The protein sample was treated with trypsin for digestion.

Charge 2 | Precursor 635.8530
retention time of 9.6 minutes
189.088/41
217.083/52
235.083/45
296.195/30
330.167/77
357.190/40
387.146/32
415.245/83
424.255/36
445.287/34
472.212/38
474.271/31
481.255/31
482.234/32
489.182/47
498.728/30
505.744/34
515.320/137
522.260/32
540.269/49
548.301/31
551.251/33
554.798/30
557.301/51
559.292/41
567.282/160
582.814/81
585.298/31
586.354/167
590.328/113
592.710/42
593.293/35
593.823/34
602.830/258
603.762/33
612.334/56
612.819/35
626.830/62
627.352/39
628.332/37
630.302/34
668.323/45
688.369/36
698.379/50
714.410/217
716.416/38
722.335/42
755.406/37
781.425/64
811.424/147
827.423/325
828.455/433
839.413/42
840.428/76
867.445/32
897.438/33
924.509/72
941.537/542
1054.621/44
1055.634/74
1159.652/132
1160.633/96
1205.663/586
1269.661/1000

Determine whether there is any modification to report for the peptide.
No reportable modification.

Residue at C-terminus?
K = lysine.

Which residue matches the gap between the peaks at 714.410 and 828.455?
The residue mass of asparagine (N) is 114.043, which matches the gap of 114.045.

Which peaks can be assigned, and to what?
| m/z | ion |
|---|---|
| 515.320 | y5 |
| 586.354 | y6 |
| 714.410 | y7 |
| 828.455 | y8 |
| 941.537 | y9 |
| 1054.621 | y10 |
| 217.083 | b2 |
| 330.167 | b3 |
| 557.301 | b5 |
| 827.423 | b8 |
| 811.424 | y8-NH3 |
| 924.509 | y9-NH3 |
| 540.269 | b5-NH3 |
| 668.323 | b6-NH3 |
| 897.438 | b9-NH3 |
| 189.088 | a2 |

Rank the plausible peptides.
SEILNQAASLPK
P(correct): 0.99